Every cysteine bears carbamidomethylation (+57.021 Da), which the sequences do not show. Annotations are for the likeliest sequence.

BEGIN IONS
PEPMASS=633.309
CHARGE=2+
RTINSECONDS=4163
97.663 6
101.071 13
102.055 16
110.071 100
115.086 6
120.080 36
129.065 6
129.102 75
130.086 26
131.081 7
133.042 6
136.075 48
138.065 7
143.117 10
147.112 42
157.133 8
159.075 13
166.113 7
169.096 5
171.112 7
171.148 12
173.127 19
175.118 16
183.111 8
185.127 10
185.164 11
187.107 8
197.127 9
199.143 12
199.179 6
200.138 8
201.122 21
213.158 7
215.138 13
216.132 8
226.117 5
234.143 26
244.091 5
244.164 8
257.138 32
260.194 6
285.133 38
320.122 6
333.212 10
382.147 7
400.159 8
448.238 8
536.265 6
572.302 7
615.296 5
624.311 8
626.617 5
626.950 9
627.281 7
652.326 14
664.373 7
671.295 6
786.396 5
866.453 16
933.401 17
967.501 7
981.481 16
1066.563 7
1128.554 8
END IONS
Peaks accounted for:
immonium H	110.071
y1-H2O+	129.102
y1+	147.112
b2+	285.133
immonium F	120.080
a2+	257.138
y1-NH3+	130.086
y2+	234.143
b8+	933.401
y9+	981.481
y8+	866.453
y6+	652.326
internal TI	215.138
y3+	333.212
internal IG-CO	143.117
internal TI-H2O	197.127
y4+	448.238
internal VS	187.107
y10+	1128.554
y2-H2O+	216.132
b3+	400.159
b3-H2O+	382.147
internal IG	171.112
internal GFD	320.122
internal VS-H2O	169.096
Ranking:
1. HFDTIGFDVSK 99%
Modifications: none
Chemical formula: C58H84N14O18
Measured neutral mass: 1264.603 Da
Residues whose order the peaks leave open: T4-I5, G6-F7

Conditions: Cleavage enzyme: trypsin. Fragmentation was carried out by HCD, with Q Exactive Plus as the instrument.